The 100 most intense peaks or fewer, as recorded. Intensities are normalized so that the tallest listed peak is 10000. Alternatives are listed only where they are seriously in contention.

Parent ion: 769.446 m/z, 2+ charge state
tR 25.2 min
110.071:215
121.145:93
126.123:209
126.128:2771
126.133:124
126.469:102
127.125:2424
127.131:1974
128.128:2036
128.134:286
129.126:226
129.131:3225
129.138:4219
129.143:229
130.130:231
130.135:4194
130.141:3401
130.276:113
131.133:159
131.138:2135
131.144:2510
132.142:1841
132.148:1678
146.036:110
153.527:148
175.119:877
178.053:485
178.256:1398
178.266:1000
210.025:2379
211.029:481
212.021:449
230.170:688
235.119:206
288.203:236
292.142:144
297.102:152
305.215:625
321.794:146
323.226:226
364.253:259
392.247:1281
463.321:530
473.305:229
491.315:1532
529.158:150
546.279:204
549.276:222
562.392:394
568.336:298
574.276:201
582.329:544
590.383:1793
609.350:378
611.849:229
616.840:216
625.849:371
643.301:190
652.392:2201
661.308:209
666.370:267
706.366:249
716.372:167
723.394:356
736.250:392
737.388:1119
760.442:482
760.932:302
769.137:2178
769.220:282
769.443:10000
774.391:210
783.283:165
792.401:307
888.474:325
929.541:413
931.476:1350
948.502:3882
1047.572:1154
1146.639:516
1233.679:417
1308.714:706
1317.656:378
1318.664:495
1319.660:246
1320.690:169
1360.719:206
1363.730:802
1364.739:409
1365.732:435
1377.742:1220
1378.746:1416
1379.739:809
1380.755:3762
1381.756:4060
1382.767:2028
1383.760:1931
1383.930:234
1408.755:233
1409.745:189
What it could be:
1. (+304.21)-SVVPQGGPHSLR (confidence 99%)
Mods: a TMTpro tag on the N-terminus; Calculated monoisotopic mass: 1536.8697 Da; Protein: Basement membrane-specific heparan sulfate proteoglycan core protein (Hspg2, Q05793); Neutral mass: 1536.877 Da
Explained peaks: y1 175.119, y2 288.203, y5 609.350, y6 666.370, y7 723.394, y9 948.502, y10 1047.572, y11 1146.639, b1 392.247, b2 491.315, b3 590.383, b7 929.541, b9++ 582.329, b10++ 625.849, y7-NH3 706.366, y9-NH3 931.476, b2-H2O 473.305, b10-H2O++ 616.840, a1 364.253, a2 463.321, a3 562.392, prec-H2O++ 760.442, prec-NH3++ 760.932, prec++ 769.443, internal GPH 292.142, internal PQGGPH 574.276, Imm-H 110.071, tag ion 305.215, tag reporter 126.123, tag reporter 126.128, tag reporter 126.133, tag reporter 127.125, tag reporter 127.131, tag reporter 128.128, tag reporter 128.134, tag reporter 129.126, tag reporter 129.131, tag reporter 129.138, tag reporter 129.143, tag reporter 130.130, tag reporter 130.135, tag reporter 130.141, tag reporter 131.133, tag reporter 131.138, tag reporter 131.144, tag reporter 132.142, tag reporter 132.148

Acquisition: The analysed material came from Mus musculus. Sample details: material: heart. Proteins were cut into peptides with trypsin. Fragmentation was carried out by HCD, with Orbitrap Fusion Lumos as the instrument.